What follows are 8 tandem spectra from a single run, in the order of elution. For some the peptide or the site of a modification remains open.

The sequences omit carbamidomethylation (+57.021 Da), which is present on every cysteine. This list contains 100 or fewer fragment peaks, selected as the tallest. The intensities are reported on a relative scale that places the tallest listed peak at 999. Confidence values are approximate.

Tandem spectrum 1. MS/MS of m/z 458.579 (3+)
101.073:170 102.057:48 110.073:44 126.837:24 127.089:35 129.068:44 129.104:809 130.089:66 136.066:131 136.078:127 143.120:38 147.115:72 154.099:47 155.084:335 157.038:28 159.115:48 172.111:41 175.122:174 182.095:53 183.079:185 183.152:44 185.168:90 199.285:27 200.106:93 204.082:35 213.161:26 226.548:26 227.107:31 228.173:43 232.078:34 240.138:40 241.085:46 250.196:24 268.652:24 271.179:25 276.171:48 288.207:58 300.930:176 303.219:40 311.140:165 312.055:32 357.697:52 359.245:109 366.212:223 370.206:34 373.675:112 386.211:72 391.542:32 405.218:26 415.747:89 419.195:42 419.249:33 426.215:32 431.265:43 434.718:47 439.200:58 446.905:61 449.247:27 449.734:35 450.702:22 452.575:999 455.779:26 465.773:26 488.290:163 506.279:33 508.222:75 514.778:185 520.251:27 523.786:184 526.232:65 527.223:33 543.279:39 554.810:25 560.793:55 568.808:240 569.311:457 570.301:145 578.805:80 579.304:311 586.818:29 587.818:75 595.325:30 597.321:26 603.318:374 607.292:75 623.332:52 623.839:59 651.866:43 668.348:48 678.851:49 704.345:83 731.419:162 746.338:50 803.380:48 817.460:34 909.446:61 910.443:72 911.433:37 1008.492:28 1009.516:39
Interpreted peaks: 452.58: parent-H2O+++; 603.32: y5; 579.30: y10-NH3++; 366.21: y6++; 183.08: b2-NH3; 514.78: y9-H2O++; 523.79: y9++; 175.12: y1; 101.07: a1; 311.14: b3-NH3; 488.29: y4; 731.42: y6; 359.25: y3; 200.11: b2; 415.75: y7++; 578.81: y10-H2O++; 587.82: y10++; 386.21: b7++; 526.23: b5-H2O; 623.84: y11++ iso1; 439.20: b4-H2O; 288.21: y2; 182.10: b2-H2O; 357.70: y6-NH3++; 623.33: y11++; 102.06: imm E; 434.72: b8-H2O++; 228.17: VK internal; 172.11: a2; 527.22: b5-NH3; 271.18: y2-NH3
Ranking:
- QAQESVKDEAIR (near certain, 99%)
Elemental formula: C56H96N18O22
Bond coverage: 10 of 11
From protein: Small ribosomal subunit protein uS2 (rpsB, A0A1D2K665)
Organism: Brochothrix thermosphacta

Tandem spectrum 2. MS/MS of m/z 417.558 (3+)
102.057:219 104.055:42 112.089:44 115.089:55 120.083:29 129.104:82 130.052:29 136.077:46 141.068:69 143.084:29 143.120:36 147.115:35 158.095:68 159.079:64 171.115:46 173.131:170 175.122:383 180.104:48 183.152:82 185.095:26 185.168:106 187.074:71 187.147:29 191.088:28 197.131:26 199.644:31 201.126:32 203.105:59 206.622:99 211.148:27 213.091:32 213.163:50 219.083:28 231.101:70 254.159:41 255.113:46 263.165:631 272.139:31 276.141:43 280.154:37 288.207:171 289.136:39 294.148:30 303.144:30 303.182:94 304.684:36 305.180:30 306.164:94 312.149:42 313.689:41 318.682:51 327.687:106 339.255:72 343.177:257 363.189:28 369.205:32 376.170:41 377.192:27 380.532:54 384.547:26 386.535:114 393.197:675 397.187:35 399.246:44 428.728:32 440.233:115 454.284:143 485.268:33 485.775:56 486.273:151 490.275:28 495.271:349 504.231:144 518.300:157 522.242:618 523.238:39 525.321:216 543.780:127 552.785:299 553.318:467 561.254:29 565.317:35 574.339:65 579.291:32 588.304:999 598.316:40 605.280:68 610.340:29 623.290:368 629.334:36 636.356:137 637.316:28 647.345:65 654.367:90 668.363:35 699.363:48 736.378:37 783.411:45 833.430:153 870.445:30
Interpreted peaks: 175.12: y1; 102.06: imm E; 288.21: y2; 518.30: y4; 158.10: y1-NH3; 647.35: y5; 112.09: imm R-NH3; 276.14: b2; 104.06: imm M; 629.33: y5-H2O; 294.15: b5-NH3++; 490.28: b4; 377.19: b3
Ranking:
- M(+15.99)KTINETEIR (very likely, 90%)
Elemental formula: C51H91N15O19S
Bond coverage: 7 of 9
From protein: Acyl-CoA thioesterase (yneP, A0A1D2KRE0)
Organism: Brochothrix thermosphacta

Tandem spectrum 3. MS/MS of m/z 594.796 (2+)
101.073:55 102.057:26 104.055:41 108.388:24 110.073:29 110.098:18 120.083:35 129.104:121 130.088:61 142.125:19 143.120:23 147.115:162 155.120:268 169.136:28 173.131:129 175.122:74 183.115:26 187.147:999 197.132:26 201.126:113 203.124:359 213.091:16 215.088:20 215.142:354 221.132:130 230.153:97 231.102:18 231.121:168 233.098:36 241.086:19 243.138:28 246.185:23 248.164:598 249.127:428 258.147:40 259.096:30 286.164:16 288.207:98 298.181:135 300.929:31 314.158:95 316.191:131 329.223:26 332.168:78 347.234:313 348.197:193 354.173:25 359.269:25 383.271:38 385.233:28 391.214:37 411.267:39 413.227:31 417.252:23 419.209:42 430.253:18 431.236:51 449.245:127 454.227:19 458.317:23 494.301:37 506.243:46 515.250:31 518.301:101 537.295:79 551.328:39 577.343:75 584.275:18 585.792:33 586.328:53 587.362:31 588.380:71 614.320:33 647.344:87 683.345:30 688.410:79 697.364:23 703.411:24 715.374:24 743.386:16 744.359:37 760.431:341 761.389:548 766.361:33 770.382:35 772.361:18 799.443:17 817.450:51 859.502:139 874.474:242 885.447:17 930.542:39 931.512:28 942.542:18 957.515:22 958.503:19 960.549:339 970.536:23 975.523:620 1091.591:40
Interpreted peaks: 147.12: y1; 129.10: y1-H2O; 130.09: y1-NH3; 101.07: imm Q; 506.24: b5; 419.21: b4; 258.15: y2-H2O; 391.21: a4; 120.08: imm F; 770.38: y6; 585.79: parent-H2O++; 766.36: b7; 683.35: y5; 110.07: imm H; 102.06: imm E; 454.23: y7++
Ranking:
- (-17.03)-QGLHSPYFEK (very likely, 90%)
Elemental formula: C56H77N13O16
Bond coverage: 5 of 9
Apparently also in the isolation window: EELETEVAIR (2+, m/z 594.82): 175.12: y1; 259.10: b2; 288.21: y2; 458.32: y4; 587.36: y5; 688.41: y6; 817.45: y7; 930.54: y8

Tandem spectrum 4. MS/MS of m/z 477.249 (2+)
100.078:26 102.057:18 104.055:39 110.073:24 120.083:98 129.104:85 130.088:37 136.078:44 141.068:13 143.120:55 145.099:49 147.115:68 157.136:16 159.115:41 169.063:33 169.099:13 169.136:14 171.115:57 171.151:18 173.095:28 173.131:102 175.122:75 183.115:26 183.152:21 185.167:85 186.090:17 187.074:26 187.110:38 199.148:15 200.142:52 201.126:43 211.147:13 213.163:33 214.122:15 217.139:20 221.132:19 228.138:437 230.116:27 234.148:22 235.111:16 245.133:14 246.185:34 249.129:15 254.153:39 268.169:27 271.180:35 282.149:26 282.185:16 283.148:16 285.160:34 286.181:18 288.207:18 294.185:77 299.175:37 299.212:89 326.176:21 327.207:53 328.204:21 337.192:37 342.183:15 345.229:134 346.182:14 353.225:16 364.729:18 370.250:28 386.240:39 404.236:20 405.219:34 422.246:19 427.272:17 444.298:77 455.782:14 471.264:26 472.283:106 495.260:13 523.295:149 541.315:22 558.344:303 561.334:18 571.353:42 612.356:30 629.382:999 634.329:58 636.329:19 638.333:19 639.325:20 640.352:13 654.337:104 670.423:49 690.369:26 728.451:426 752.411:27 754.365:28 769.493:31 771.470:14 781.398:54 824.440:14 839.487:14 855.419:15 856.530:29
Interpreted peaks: 523.30: y4; 654.34: y5; 120.08: imm F; 129.10: y1-H2O; 294.19: y2; 147.12: y1; 104.06: imm M; 130.09: y1-NH3; 405.22: y3-NH3; 169.06: b2-H2O; 282.15: b3-H2O; 187.07: b2; 404.24: y3-H2O; 636.33: y5-H2O; 422.25: y3; 102.06: a1; 824.44: y7
Ranking:
- EGLMTQFK (very likely, 90%)
Elemental formula: C42H68N10O13S
Bond coverage: 7 of 7
From protein: DNA gyrase subunit A (gyrA, A0A2X0Q2P5)
Organism: Brochothrix thermosphacta

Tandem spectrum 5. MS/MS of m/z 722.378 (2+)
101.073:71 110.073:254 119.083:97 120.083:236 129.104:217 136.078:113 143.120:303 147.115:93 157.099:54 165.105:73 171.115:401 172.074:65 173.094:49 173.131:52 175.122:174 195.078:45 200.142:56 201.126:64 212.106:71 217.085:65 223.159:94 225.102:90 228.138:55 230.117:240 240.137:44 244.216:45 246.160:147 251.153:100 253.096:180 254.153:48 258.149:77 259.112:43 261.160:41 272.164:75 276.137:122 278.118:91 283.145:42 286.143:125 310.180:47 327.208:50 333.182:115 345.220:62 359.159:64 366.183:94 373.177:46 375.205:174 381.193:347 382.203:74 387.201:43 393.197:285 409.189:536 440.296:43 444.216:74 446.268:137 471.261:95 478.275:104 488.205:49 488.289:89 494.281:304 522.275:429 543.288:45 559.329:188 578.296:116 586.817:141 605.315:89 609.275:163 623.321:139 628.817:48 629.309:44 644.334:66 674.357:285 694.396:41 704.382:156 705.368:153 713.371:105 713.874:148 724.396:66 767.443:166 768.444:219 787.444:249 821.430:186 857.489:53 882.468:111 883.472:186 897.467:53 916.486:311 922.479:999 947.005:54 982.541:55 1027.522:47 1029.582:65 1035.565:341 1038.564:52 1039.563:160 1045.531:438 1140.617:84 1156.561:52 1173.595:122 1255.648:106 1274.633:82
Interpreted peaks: 922.48: y8; 409.19: b4; 522.28: b5; 381.19: a4; 1035.57: y9; 494.28: a5; 393.20: y3; 110.07: imm H; 129.10: a2; 821.43: y7; 175.12: y1; 609.28: y5; 704.38: b7-H2O; 713.87: parent-H2O++ iso1; 586.82: y10++; 623.32: b6; 713.37: parent-H2O++; 366.18: DHI internal; 605.32: b6-H2O; 644.33: y11++; 157.10: b2
Ranking:
- GVDHITVITDSMR (near certain, 99%)
Elemental formula: C60H102N18O21S
Bond coverage: 8 of 12
From protein: N-acetylglucosamine-6-phosphate deacetylase (nagA, A0A1D2LZL7)
Organism: Brochothrix thermosphacta

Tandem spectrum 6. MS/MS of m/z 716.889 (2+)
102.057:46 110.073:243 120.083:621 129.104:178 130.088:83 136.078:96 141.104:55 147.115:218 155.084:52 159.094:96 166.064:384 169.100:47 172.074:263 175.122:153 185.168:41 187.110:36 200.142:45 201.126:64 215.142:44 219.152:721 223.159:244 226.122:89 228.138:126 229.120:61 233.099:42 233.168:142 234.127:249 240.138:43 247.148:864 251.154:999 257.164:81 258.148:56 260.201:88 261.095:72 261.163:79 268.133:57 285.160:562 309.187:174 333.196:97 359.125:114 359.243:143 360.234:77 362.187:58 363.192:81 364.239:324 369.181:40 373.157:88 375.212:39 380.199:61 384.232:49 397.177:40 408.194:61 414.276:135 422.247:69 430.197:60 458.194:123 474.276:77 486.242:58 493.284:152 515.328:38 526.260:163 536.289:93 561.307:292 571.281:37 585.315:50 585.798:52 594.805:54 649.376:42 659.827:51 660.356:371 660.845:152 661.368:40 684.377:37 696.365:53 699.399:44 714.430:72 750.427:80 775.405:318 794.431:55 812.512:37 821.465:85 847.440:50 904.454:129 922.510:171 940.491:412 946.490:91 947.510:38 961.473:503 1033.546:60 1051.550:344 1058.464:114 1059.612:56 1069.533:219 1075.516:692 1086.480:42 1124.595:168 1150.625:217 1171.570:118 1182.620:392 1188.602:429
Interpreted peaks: 251.15: b2; 120.08: imm F; 940.49: y8; 1182.62: y10; 364.24: b3; 223.16: a2; 110.07: imm H; 1069.53: y9; 147.12: y1; 129.10: y1-H2O; 526.26: y4; 493.28: b4; 136.08: imm Y; 130.09: y1-NH3; 363.19: y3; 380.20: HIE internal; 362.19: HIE-H2O internal; 258.15: y2-H2O; 794.43: b7; 696.37: y6; 102.06: imm E
Ranking:
- IHIEPFGIYSEK (near certain, 99%)
Elemental formula: C68H101N15O19
Bond coverage: 8 of 11
From protein: Lipoprotein (metQ, A0A1D2LEG8)
Organism: Brochothrix thermosphacta
Apparently also in the isolation window: VFLNGEDVSDAIR (2+, m/z 717.88): 175.12: y1; 247.15: b2; 359.24: y3; 360.23: b3; 474.28: b4; 561.31: y5; 775.41: y7; 904.45: y8; 961.47: b9; 1075.52: y10; 1188.60: y11

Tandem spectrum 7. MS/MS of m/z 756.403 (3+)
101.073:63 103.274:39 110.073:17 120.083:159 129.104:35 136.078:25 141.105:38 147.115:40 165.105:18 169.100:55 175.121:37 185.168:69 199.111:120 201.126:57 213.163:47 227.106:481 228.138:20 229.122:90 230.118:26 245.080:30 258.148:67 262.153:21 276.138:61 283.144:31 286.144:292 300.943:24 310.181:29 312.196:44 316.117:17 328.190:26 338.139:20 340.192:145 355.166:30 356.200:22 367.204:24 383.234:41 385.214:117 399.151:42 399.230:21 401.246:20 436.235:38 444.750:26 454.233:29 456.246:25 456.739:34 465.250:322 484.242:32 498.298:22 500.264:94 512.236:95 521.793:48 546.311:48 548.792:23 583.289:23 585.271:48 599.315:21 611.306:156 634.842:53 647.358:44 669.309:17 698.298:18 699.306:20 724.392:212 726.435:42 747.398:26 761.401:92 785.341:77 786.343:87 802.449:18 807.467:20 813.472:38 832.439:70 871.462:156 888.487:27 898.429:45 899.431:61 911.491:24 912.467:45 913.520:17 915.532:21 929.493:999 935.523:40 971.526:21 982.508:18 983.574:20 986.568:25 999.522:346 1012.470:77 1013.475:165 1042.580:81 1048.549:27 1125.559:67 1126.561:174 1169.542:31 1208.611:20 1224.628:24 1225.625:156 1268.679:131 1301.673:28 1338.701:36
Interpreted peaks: 929.49: y9; 227.11: PE internal; 999.52: b8; 465.25: y9++; 724.39: b6; 120.08: imm F; 871.46: b7; 611.31: b5; 1225.63: b10; 340.19: PEI internal; 1268.68: y12; 199.11: PE-CO internal; 512.24: b4; 500.26: b8++; 761.40: y7; 1042.58: y10; 832.44: y8; 185.17: IV-CO internal; 101.07: imm Q; 276.14: FQ internal; 201.13: IS internal; 169.10: PA internal; 634.84: y12++; 521.79: y10++; 546.31: y5; 213.16: IV internal; 912.47: y9-NH3; 647.36: y6; 399.15: b3; 935.52: b8-CH4SO; 141.11: PA-CO internal; 436.24: b7++; 175.12: y1; 1338.70: b11; 456.74: y9-NH3++; 484.24: a4; 283.14: PAN internal; 355.17: QPE internal; 456.25: y9-H2O++; 911.49: y9-H2O; 548.79: b9++; 971.53: a8; 262.15: y2; 228.14: NI internal; 807.47: b7-CH4SO; 110.07: imm H
Ranking:
- M(+15.99)NHIVLFQPEIPANTGNISR (near certain, 99%)
Elemental formula: C99H159N29O30S
Bond coverage: 15 of 19
From protein: Putative tRNA (cytidine(34)-2'-O)-methyltransferase (trmL, A0A1D2K9R3)
Organism: Brochothrix thermosphacta
Apparently also in the isolation window: DGIVLNLSDESGYK (2+, m/z 755.39): 147.12: y1; 286.14: b3; 310.18: y2; 367.20: y3; 385.21: b4; 454.23: y4; 498.30: b5; 785.34: y7; 898.43: y8; 1012.47: y9; 1125.56: y10; 1224.63: y11

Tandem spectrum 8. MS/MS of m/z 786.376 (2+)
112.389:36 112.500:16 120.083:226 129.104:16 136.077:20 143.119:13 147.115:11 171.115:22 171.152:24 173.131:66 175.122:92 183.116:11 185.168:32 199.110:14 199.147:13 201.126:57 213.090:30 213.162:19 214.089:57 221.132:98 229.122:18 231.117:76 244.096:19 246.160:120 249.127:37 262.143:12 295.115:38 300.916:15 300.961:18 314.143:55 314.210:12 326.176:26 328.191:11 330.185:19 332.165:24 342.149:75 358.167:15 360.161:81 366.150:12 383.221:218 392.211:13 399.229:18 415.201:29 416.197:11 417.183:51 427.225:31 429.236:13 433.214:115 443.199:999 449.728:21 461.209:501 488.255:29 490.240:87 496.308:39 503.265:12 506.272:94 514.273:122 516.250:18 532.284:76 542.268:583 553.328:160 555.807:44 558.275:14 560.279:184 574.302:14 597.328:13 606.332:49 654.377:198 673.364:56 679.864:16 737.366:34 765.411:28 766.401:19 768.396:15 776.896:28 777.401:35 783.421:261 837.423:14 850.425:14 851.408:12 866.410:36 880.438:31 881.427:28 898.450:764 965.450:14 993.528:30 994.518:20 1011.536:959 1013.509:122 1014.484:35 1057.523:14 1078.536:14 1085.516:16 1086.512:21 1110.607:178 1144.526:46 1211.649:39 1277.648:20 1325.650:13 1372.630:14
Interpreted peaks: 120.08: imm F; 490.24: y4; 231.12: b2-CH4SO; 295.12: b2; 1277.65: y12; 129.10: y1-H2O; 965.45: y9; 1078.54: y10; 850.43: y8; 366.15: b3; 262.14: y2; 147.12: y1
Ranking:
- FM(+15.99)AQIDFGGVPMDK (likely, 75%)
- TPDLMFEYAEQAR as its M+1 isotope (long shot, 15%)
The evidence is split between these peptides.

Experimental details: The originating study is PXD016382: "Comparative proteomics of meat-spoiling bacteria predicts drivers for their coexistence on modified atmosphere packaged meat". Sample conditions: material: bacterial cells; medium: meat simulation medium; time: exponential growth phase. Enzymatic digestion was performed using trypsin. Instrument used: Q Exactive HF-X. Fragmentation used: HCD.